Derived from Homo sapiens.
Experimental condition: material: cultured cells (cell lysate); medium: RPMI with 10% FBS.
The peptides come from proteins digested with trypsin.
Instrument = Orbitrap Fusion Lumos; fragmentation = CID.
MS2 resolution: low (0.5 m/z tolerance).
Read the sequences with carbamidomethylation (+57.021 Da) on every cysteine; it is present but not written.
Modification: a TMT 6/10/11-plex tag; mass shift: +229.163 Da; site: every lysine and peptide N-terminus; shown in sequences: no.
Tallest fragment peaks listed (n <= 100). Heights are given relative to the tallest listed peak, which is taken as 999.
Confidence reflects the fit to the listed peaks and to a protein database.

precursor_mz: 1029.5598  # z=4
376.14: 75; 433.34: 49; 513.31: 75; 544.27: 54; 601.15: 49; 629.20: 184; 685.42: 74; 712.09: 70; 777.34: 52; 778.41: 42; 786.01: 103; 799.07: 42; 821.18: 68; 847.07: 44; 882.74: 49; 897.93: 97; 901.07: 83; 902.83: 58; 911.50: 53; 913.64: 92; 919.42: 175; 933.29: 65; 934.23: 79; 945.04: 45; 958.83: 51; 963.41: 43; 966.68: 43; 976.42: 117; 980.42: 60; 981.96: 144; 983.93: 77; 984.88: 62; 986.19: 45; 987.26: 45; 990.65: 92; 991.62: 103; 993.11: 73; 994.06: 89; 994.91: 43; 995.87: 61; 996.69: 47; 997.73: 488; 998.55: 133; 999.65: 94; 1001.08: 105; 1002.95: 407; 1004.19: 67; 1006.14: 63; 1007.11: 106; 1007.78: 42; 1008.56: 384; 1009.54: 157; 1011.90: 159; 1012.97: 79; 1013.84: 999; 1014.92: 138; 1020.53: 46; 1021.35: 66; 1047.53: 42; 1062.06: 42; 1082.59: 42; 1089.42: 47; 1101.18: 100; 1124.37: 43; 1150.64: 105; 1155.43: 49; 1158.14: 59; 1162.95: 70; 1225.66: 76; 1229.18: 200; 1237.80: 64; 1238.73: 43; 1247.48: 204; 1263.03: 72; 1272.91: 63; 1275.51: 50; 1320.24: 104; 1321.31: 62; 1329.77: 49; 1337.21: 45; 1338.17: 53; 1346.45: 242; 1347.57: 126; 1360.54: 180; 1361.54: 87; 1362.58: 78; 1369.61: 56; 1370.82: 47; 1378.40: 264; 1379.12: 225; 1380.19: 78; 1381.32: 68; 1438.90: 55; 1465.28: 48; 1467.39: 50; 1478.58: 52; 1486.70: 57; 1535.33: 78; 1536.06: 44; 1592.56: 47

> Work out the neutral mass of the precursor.
With 1.00728 as the proton mass, (m/z − 1.00728) × 4 = 4114.210 Da.

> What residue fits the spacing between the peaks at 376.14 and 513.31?
The separation is 137.17, consistent with histidine (H) at residue mass 137.06.

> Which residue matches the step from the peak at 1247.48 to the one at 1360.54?
Between the peaks lies a gap of 113.06, matching leucine or isoleucine (L/I), for which the residue mass is 113.08.

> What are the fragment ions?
{"y1 +K": 376.14, "y2 +H": 513.31, "y4 +TA": 685.42, "y6 +M(+15.99)T": 933.29, "y15++": 1150.64, "y19++": 1329.77, "y20++ +P": 1378.40, "y20+++": 919.42, "b3 +VNW": 629.20, "b9": 1247.48, "b10 +L": 1360.54, "b23++": 1535.33, "b10 iso1": 1361.54}

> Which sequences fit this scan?
VNWPGTEFSLPTTGVLYKEDNYVIM(+15.99)TTAHK
Assignment confidence: good, 90%
Other contenders: n/a

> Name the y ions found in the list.
y1, y2, y4, y6, y15, y19 and y20.

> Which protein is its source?
Endoplasmic reticulum lectin 1 (ERLEC1, Q96DZ1), residues 45 to 74.